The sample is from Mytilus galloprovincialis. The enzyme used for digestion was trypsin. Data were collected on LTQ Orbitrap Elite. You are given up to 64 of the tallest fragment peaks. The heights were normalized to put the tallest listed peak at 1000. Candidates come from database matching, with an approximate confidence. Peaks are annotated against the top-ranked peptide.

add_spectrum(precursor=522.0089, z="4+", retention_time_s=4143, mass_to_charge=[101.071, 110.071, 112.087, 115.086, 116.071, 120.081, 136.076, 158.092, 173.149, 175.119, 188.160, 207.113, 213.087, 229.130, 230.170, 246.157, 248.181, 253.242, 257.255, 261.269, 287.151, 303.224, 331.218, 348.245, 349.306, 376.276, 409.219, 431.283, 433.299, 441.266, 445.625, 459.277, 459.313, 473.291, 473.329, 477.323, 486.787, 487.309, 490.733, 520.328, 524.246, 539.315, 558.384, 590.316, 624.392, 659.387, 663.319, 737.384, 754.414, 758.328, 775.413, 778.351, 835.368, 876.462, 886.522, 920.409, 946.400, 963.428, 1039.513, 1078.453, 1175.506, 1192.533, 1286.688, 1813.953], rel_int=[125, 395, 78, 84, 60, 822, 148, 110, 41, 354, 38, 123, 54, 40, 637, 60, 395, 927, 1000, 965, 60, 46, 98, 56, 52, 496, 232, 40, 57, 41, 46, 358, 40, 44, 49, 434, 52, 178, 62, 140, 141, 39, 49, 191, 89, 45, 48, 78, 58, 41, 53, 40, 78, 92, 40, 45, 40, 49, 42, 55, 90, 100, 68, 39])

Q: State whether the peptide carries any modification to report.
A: Yes, list a TMT 6/10/11-plex tag on the N-terminus.

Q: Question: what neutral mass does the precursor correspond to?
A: Subtract 1.00728 from the m/z and multiply the result by 4: 2084.006 Da.

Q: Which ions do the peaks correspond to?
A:
175.119: y1+
246.157: y2+
409.219: y3+
524.246: y4+
490.733: y8++
1192.533: y10+
331.218: b1+
459.277: b2+
590.316: b3+
737.384: b4+
158.092: y1-NH3+
229.130: y2-NH3+
663.319: y5-NH3+
778.351: y6-NH3+
835.368: y7-NH3+
963.428: y8-NH3+
1078.453: y9-NH3+
1175.506: y10-NH3+
441.266: b2-H2O+
876.462: b5-NH3+
303.224: a1+
431.283: a2+
101.071: imm. Q
112.087: imm. R-NH3
120.081: imm. F
136.076: imm. Y
230.170: intact tag

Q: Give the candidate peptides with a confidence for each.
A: (tmt)-TQMFRPDQGDRDYAR
Confidence: 99%
Alternatives: -

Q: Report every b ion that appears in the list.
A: b1, b2, b3 and b4.

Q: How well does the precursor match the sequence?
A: The error is +0.2 ppm, given a calculated m/z of 522.0088.